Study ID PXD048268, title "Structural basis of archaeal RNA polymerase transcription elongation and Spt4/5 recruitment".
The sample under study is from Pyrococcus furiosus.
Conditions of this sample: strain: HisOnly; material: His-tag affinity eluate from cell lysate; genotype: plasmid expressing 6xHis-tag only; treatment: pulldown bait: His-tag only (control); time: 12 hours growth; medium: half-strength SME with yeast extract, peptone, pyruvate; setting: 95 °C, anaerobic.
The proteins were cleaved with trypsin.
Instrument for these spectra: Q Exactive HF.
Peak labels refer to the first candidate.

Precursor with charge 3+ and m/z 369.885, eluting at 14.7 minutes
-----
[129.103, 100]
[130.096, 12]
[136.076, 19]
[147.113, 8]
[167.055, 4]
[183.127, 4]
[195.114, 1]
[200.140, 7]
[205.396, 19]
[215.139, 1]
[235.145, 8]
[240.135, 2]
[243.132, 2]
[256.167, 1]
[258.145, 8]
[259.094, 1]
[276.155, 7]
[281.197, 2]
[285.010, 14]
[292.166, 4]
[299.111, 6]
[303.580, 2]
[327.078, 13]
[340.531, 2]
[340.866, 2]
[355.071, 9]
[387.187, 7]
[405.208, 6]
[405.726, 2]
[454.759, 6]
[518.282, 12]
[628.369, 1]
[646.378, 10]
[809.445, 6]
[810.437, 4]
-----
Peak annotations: 129.10 = y1-H2O+ | 136.08 = Imm-Y | 147.11 = y1+ | 200.14 = b2+ | 258.15 = y2-H2O+ | 276.16 = y2+ | 281.20 = b3-H2O+ | 387.19 = y3-H2O+ | 454.76 = y7++ | 518.28 = y4+ | 628.37 = y5-H2O+ | 646.38 = y5+ | 809.45 = y6+
Likeliest peptide: AKVYKLEEK
How sure: 99%
Formula: C51H86N12O15 | Theoretical neutral mass: 1106.6336 Da | Protein: Toprim domain-containing protein (PF1867, Q8TZW0) | Protein positions: 187-195 | Protein's organism: Pyrococcus furiosus | Neutral mass: 1106.633 Da | Residues the ladder does not order: A1-K2, L6-E7